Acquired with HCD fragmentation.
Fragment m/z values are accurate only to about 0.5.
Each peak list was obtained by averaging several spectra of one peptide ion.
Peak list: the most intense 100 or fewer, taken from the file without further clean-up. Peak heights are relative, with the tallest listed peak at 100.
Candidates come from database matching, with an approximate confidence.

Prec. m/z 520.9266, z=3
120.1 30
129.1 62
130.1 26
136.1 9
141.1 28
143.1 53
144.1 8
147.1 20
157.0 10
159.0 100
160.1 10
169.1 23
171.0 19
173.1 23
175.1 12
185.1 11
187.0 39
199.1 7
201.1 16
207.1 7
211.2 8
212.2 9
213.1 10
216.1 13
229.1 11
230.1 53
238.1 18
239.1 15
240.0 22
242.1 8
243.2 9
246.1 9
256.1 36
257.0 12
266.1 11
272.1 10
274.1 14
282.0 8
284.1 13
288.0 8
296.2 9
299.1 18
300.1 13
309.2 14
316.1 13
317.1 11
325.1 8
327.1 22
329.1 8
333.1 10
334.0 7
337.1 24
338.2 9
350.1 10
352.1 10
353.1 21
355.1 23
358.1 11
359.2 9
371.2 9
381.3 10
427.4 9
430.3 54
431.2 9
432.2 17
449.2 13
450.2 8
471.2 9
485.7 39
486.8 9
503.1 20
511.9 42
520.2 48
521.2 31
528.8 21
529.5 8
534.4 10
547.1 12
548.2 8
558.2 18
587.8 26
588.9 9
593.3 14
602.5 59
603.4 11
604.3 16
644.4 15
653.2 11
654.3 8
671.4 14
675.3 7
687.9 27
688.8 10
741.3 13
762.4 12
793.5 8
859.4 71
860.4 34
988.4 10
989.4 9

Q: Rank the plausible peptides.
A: DASLWEPSKDVSAR, probability 0.99

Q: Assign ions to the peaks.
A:
- immonium W, 159.0
- y1, 175.1
- b2, 187.0
- y2 or a3, 246.1
- b3-H2O, 256.1
- b3, 274.1
- y3, 333.1
- y8^2, 430.3
- y4, 432.2
- y5-H2O, 529.5
- y5, 547.1
- y10^2, 587.8
- y11^2, 644.4
- y6, 675.3
- y12^2, 687.9
- y7, 762.4
- y8, 859.4
- y8 13C, 860.4
- y9, 988.4

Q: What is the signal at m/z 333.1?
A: m/z 333.1 represents y3, namely the last 3 residues (SAR), charge 1+.

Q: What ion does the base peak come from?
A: m/z 159.0 is due to immonium W, that is, the immonium ion of tryptophan.

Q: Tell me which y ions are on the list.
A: y1, y3, y4, y5, y6, y7, y8, y9, y10, y11 and y12.